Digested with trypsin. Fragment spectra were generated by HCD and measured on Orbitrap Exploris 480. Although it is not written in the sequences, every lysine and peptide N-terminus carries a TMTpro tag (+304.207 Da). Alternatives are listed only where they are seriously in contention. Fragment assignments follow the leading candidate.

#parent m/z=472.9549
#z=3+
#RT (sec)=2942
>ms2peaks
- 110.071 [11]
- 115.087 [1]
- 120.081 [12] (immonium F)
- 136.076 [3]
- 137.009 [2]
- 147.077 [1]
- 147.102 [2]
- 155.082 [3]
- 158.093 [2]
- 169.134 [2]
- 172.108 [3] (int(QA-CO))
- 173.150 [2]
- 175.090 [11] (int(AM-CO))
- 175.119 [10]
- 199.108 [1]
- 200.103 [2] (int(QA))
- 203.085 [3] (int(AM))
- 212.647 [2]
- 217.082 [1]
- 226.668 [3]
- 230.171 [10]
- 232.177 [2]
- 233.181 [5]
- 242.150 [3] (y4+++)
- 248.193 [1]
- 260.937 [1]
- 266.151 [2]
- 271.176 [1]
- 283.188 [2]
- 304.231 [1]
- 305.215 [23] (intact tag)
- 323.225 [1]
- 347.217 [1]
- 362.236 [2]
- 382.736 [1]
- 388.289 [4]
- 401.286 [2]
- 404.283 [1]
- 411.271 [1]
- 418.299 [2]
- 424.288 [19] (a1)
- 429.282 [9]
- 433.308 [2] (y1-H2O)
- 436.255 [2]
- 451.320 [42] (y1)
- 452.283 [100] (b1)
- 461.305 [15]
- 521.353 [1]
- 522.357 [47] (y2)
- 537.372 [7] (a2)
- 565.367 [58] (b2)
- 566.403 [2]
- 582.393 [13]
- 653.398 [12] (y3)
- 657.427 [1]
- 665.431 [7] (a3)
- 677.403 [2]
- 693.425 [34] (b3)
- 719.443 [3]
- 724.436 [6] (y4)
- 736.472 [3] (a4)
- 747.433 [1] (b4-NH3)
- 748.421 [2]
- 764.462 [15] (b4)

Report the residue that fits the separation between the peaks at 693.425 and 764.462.
Delta = 71.037; match: alanine (A) (residue mass 71.037).

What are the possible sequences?
1. FLQAMAK, confident, 99%